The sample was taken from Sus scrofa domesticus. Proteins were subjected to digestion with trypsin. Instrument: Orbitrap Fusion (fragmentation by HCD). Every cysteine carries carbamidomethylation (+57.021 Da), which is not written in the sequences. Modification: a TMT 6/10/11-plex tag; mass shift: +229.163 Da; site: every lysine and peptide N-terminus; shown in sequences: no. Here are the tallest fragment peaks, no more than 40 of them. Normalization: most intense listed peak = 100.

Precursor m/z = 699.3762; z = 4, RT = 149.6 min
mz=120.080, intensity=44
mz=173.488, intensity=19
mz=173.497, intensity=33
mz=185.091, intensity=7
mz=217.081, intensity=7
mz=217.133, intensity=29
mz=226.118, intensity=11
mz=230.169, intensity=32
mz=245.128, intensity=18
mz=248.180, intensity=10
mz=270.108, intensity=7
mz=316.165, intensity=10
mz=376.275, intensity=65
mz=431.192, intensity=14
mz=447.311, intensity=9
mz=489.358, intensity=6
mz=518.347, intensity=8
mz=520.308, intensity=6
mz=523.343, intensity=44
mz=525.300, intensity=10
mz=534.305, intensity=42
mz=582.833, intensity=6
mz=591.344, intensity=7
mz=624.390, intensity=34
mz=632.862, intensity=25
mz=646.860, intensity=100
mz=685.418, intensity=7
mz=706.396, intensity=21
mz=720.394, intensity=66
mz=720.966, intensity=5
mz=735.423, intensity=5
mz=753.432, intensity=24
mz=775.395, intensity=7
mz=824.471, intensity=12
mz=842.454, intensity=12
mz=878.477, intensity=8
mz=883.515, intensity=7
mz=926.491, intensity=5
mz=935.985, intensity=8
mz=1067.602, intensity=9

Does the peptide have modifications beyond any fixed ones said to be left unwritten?
No modification to report.

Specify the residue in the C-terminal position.
The residue is lysine (K).

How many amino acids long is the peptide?
21 amino acid residues.

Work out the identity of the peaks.
376.275 is y1, 523.343 is y2, 624.390 is y3, 753.432 is y4, 824.471 is y5, 685.418 is b4, 883.515 is b6, 1067.602 is b8, 534.305 is b8++, 582.833 is b9++, 646.860 is b10++, 720.394 is b11++, 842.454 is b13++, 735.423 is y4-H2O, 525.300 is b8-H2O++, 185.091 is int(PS), 217.081 is int(DT), 217.133 is int(FP-CO), 226.118 is int(PQ), 245.128 is int(FP), 316.165 is int(PFA), 431.192 is int(PFAD), 120.080 is imm F, 230.169 is cleaved tag

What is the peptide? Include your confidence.
  VRAEPTPSPQFPFADTAETFK: 0.99

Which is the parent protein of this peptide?
Titin (A0A8D0P1X1), residues 826 to 846 (shared; other genes: 31).